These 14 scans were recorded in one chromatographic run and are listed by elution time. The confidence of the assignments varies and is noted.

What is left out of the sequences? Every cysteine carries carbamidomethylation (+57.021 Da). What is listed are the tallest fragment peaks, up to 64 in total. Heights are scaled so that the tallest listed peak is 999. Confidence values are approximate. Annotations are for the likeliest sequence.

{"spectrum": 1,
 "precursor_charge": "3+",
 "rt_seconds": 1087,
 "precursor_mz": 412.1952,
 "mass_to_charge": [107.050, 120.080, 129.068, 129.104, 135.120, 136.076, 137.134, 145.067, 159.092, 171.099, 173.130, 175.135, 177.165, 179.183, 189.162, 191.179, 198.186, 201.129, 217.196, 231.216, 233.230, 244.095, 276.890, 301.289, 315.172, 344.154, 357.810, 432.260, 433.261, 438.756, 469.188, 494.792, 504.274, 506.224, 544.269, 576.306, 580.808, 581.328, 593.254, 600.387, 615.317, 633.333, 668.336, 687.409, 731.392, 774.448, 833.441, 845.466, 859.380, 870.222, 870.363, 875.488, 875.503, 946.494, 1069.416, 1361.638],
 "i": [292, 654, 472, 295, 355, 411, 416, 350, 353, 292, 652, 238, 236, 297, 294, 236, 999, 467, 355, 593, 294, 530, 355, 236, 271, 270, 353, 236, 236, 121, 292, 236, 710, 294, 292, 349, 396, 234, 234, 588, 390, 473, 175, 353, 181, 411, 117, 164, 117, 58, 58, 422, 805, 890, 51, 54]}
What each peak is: none
Call: unidentified
Measured neutral mass: 1233.564 Da

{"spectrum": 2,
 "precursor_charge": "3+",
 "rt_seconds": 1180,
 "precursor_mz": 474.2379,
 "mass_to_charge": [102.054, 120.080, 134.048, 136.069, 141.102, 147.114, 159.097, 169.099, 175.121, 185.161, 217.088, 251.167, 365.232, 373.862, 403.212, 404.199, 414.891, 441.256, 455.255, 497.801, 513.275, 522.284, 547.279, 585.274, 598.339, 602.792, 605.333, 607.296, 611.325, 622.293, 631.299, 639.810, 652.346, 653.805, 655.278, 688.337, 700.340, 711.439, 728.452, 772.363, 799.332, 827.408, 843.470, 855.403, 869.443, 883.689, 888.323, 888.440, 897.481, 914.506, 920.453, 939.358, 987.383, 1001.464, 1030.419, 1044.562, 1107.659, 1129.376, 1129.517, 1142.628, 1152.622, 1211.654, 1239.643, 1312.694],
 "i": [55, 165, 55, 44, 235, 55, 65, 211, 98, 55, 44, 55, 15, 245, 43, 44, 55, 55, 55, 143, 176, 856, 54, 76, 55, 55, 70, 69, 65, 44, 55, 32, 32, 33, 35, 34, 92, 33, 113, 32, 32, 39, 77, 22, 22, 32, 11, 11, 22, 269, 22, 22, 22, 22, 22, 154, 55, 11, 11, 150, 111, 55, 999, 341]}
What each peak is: none
Call: unassigned
Measured neutral mass: 1419.692 Da

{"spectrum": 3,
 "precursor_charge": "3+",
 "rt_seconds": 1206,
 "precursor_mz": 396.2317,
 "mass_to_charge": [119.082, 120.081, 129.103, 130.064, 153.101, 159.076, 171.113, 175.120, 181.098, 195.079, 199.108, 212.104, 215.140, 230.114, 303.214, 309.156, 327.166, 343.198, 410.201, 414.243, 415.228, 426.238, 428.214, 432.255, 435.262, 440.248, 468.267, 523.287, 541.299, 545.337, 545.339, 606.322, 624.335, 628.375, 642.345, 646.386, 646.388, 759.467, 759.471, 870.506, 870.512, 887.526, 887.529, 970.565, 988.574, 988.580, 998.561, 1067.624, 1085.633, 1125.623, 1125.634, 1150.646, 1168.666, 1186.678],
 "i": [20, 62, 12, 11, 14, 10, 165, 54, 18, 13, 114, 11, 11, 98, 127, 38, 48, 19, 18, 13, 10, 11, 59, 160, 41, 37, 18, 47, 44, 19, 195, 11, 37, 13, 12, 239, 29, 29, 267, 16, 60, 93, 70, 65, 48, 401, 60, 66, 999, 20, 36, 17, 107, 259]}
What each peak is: [(175.120, "y1"), (343.198, "a3"), (410.201, "b4-H2O"), (414.243, "y4-H2O"), (415.228, "y4-NH3"), (428.214, "b4"), (432.255, "y4"), (523.287, "b5-H2O"), (541.299, "b5"), (545.339, "y5"), (624.335, "b6-H2O"), (628.375, "y6-H2O"), (642.345, "b6"), (646.388, "y6"), (759.471, "y7"), (1186.678, "parent")]
Call: LQEGITLGTVR (possible, 55%) or LQEIGTLGTVR (unlikely, 20%)
Measured neutral mass: 1185.673 Da

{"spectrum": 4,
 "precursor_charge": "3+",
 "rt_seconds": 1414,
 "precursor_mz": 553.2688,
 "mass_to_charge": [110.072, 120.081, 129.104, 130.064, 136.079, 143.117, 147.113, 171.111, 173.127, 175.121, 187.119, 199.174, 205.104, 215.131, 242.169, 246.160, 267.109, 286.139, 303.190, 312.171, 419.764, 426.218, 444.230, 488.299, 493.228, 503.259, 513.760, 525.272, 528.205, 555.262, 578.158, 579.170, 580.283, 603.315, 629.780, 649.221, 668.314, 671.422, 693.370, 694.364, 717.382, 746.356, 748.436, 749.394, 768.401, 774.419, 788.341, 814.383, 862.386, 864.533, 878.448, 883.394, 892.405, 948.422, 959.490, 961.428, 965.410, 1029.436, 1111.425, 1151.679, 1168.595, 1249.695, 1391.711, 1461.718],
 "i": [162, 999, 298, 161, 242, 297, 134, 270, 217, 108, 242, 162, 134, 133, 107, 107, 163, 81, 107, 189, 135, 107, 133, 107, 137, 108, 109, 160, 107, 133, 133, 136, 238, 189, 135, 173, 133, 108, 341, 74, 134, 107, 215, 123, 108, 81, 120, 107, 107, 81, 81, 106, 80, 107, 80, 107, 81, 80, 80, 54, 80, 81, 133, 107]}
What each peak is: none
Call: no reliable match
Measured neutral mass: 1656.785 Da

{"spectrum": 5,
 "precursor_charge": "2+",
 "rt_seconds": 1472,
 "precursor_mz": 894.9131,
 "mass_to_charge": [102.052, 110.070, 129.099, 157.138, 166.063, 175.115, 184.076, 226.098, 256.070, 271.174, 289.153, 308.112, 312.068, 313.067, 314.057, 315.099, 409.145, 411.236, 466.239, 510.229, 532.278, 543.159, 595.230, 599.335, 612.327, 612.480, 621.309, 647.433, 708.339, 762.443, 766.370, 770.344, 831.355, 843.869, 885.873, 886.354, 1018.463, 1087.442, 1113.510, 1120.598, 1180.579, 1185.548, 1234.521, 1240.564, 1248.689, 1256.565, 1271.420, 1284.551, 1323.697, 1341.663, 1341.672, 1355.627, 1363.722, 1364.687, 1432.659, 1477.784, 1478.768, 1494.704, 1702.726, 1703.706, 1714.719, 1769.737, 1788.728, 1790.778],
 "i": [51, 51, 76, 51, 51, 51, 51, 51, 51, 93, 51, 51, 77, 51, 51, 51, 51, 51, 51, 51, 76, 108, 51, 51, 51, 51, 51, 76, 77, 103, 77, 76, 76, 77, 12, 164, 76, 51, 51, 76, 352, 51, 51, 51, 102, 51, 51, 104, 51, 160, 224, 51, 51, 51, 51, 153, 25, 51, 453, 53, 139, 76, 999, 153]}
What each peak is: none
Call: unknown
Measured neutral mass: 1787.812 Da

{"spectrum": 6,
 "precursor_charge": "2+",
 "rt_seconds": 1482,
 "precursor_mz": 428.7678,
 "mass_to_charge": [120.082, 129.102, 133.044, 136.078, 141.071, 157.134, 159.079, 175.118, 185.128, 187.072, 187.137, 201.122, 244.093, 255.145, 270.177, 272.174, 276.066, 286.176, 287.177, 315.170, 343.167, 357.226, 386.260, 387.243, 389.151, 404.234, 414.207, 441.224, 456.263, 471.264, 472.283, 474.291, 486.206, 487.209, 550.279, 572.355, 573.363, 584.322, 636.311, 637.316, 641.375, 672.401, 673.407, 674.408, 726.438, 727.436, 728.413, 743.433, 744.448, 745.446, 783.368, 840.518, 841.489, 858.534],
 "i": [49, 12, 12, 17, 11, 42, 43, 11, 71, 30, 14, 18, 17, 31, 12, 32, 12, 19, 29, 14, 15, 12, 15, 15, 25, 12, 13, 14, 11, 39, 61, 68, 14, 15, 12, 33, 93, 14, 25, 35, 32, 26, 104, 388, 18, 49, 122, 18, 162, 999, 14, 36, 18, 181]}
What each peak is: [(175.118, "y1"), (201.122, "b2"), (255.145, "y2-NH3"), (272.174, "y2"), (472.283, "b5")]
Call: SLAISLPR (unlikely, 35%) or KTEILPR (unlikely, 5%)
Measured neutral mass: 855.521 Da

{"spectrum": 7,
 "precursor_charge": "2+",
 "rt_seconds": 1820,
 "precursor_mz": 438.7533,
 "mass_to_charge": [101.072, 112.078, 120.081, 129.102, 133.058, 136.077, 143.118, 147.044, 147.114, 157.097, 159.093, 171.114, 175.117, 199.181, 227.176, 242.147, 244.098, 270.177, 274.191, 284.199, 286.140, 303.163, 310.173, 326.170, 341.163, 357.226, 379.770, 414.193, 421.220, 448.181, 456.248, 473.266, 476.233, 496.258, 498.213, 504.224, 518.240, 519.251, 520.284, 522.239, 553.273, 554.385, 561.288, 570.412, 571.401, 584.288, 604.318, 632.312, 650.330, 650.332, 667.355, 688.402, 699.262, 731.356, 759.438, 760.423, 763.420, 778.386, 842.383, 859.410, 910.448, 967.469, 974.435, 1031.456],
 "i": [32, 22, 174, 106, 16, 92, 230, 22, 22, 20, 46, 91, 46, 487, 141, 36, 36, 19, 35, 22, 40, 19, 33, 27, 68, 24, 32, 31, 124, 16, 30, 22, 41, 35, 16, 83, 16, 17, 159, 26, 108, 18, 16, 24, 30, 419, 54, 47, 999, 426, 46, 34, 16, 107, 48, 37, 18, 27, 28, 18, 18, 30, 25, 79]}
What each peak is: [(129.102, "y1-H2O"), (136.077, "imm. Y"), (147.114, "y1"), (159.093, "imm. W"), (199.181, "a2"), (227.176, "b2"), (310.173, "y2"), (341.163, "internal PGW"), (496.258, "y3"), (504.224, "internal PGWY"), (553.273, "y4"), (650.330, "y5"), (763.420, "y6")]
Call: LLPGWYK (probable, 90%)
Precursor mass error: +1.7 ppm
Intensity explained: 43%
Backbone bonds with an ion: 6 of 6
Source protein: monodehydroascorbate reductase (NADH) (E5676_scaffold352G003660, A0A5D3DNM4)
Measured neutral mass: 875.492 Da

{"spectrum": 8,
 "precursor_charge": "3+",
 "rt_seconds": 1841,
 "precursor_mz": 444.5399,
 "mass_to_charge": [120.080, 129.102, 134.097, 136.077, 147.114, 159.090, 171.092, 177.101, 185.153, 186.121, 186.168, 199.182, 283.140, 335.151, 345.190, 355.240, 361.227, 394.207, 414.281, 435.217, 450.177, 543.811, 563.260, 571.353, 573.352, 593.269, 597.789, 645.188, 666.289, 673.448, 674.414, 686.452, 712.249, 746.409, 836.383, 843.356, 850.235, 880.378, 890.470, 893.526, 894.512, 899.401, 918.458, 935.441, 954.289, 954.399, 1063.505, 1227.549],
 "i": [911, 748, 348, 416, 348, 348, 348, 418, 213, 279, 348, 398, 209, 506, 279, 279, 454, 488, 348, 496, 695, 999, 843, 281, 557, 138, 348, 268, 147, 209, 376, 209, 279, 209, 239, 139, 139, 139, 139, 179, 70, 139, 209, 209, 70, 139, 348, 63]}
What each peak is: none
Call: unidentified
Measured neutral mass: 1330.598 Da

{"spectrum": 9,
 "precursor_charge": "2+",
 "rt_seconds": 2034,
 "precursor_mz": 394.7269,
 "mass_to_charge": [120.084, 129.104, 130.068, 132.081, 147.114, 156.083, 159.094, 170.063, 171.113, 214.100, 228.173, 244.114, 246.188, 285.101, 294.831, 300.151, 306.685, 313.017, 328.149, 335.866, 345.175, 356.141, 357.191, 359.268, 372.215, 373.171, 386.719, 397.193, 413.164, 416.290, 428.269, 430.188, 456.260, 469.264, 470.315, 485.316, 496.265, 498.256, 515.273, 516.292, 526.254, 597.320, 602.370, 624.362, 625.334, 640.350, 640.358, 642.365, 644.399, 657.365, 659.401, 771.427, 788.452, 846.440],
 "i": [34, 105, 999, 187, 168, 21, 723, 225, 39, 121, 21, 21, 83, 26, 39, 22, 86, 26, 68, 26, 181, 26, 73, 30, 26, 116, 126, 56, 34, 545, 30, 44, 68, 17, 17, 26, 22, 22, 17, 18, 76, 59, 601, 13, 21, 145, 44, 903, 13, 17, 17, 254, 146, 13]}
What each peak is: none
Call: unidentified
Measured neutral mass: 787.439 Da

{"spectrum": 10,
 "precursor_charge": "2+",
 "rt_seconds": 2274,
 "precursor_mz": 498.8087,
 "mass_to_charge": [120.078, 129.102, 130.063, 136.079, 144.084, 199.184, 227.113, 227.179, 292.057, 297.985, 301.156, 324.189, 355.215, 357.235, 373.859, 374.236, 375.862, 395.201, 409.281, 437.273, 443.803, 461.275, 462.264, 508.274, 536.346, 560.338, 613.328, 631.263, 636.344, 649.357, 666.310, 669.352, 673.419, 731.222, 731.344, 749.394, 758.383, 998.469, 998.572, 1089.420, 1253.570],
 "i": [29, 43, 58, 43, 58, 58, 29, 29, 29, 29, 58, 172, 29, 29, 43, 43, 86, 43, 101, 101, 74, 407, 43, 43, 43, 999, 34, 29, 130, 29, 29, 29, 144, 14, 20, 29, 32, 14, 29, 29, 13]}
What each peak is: none
Call: unassigned
Measured neutral mass: 995.603 Da

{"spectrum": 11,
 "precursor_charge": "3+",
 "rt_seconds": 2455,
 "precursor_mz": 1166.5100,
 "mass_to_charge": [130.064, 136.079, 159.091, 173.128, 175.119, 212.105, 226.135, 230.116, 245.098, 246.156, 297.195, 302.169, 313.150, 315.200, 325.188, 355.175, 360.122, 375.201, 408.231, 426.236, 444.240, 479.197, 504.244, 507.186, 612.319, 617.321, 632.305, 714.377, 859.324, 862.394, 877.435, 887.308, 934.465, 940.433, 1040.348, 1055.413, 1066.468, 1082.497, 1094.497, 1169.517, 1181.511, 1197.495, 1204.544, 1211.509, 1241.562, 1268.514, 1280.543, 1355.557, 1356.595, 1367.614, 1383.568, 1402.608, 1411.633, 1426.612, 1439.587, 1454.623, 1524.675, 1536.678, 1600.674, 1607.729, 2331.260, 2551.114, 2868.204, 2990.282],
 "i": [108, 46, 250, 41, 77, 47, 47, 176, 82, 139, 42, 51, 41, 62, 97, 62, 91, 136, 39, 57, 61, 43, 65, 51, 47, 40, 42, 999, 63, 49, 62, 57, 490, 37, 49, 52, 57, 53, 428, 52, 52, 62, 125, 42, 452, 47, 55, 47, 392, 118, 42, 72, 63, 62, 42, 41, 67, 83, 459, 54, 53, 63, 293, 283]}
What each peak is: none
Call: not identified
Measured neutral mass: 3496.508 Da

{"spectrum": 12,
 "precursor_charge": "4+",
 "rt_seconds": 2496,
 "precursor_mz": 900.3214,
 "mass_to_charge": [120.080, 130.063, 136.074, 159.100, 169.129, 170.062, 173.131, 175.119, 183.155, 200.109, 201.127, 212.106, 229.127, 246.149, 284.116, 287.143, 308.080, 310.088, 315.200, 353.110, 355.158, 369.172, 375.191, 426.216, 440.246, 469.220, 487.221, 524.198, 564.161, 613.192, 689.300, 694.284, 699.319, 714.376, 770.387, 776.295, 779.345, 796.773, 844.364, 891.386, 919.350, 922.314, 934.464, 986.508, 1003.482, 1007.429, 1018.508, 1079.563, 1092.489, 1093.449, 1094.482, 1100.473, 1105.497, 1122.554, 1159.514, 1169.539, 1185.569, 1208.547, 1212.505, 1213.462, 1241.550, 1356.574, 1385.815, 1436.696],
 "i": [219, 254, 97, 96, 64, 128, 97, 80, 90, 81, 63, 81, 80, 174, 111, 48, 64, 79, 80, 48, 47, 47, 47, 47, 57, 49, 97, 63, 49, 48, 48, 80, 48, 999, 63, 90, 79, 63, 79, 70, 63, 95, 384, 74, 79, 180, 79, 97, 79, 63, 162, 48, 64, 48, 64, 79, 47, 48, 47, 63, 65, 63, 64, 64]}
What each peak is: none
Call: no reliable match
Measured neutral mass: 3597.256 Da

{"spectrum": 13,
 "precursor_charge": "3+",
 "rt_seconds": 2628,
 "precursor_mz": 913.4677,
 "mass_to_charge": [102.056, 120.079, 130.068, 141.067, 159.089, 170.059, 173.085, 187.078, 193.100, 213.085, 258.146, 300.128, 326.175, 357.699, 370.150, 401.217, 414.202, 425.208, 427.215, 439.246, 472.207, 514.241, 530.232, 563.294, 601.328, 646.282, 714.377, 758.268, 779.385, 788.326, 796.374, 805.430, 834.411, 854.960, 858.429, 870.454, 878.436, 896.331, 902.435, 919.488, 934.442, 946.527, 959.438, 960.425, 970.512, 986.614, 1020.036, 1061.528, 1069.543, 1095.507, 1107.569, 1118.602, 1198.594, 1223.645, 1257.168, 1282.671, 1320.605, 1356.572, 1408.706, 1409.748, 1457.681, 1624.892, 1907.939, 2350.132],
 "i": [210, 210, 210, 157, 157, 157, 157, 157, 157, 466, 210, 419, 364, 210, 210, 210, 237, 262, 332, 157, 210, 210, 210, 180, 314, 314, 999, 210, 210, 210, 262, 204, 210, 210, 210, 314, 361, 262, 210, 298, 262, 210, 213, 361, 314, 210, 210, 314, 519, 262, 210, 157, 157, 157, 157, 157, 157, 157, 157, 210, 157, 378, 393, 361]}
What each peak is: [(102.056, "imm. E"), (258.146, "y3-H2O"), (427.215, "b7-H2O++"), (601.328, "y6"), (902.435, "y9"), (970.512, "b8"), (1069.543, "b19++"), (1107.569, "b9"), (1408.706, "b12"), (2350.132, "b21")]
Call: LDNWVDKVHSTLLSVEAETPDLVAS (unlikely, 35%)
Measured neutral mass: 2737.381 Da

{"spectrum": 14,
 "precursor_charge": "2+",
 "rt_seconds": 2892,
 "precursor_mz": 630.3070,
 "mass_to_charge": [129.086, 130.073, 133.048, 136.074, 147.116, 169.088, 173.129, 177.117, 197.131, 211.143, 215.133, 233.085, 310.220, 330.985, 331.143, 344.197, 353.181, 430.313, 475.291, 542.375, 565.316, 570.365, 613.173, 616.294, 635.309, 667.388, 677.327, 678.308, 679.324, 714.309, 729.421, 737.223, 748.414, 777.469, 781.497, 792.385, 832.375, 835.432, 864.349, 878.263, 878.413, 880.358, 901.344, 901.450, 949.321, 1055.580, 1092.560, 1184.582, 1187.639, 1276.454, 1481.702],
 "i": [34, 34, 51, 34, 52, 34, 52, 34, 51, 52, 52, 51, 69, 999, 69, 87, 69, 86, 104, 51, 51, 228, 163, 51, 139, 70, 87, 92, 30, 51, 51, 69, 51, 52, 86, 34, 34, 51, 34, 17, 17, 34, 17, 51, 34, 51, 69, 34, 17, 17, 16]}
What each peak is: none
Call: unidentified
Measured neutral mass: 1258.599 Da

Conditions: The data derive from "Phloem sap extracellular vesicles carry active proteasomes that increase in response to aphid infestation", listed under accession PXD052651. Sample organism: Cucumis melo var. momordica. The study characterises the proteome of extracellular vesicles isolated from melon phloem sap and asks how it changes in response to aphid infestation. Vesicle samples from aphid-infested and non-infested plants were analysed; each run holds two pooled samples, with two runs per condition. Sample details: material: phloem sap extracellular vesicles. Protease for the digest: trypsin. Tandem mass spectra were obtained on TripleTOF 5600.